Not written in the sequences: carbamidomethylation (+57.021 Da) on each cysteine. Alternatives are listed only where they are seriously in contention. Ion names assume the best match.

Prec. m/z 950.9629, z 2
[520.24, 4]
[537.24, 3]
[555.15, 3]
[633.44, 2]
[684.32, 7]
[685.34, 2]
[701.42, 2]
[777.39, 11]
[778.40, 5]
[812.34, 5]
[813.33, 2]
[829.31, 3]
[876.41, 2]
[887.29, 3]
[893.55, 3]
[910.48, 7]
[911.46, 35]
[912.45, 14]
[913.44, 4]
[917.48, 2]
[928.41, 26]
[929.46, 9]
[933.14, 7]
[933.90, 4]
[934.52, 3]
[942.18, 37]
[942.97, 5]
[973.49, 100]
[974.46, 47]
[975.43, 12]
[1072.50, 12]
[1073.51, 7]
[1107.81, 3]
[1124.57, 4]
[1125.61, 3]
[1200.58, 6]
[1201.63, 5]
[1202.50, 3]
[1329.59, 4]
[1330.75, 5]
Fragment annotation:
973.49	y10
974.46	y10 isotope
942.18	precursor-H2O++
911.46	b9-NH3
928.41	b9
912.45	b9-NH3 isotope
1072.50	y11
777.39	y8
929.46	b9 isotope
684.32	b7-NH3
1073.51	y11 isotope
910.48	b9-H2O
1200.58	y12
812.34	b8-NH3
778.40	y8 isotope
1201.63	y12 isotope
1329.59	y13
1124.57	b11
520.24	y5
829.31	b8
1125.61	b11 isotope
555.15	b6-NH3
701.42	b7
813.33	b8-NH3 isotope
685.34	b7-NH3 isotope
633.44	y6
876.41	y9
Interpretation: QAGDSLEQVPVGSLCGAGR [almost certain, 99%]
Mods: only the fixed ones | Chemical formula: C77H129N25O29S | Theoretical neutral mass: 1899.9109 Da | Bonds covered: 8 of 18 | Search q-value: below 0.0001 | Residues whose order the peaks leave open: Q1-L6, G12-S13, C15-R19

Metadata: The sample under study is from Magallana gigas. Conditions of this sample: material: gill mitochondria; extract: phosphoprotein-enriched mitochondrial proteins. The proteins underwent trypsin digestion. Fragments were measured at unit resolution, so match them within 0.5 m/z.